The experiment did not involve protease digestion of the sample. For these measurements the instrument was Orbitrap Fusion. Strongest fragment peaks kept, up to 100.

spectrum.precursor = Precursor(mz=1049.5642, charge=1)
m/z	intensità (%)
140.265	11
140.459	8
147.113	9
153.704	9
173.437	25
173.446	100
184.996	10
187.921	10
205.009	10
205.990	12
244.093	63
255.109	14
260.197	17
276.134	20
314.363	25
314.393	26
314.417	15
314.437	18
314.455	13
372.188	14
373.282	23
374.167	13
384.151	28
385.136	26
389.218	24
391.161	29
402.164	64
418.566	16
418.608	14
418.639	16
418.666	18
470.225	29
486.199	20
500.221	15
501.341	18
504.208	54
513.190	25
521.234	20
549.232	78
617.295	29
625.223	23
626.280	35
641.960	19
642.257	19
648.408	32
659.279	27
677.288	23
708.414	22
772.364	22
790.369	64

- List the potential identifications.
  GTNEFQLLK [99%]

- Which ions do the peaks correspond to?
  {"b5": 549.232, "b7": 790.369, "b4": 402.164, "y5": 648.408, "int. NEF": 391.161, "b4-H2O": 384.151, "b6-H2O": 659.279, "b4-NH3": 385.136, "int. FQL": 389.218, "b6": 677.288, "y3": 373.282, "b7-H2O": 772.364, "a5": 521.234, "y4": 501.341, "y2": 260.197, "a4": 374.167, "y1": 147.113}

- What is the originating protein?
  Protocadherin beta-8 (PCDHB8, Q9UN66), residues 761 to 769.

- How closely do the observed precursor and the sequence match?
  Referenced to the computed m/z of 1049.5626, the error is +1.5 ppm.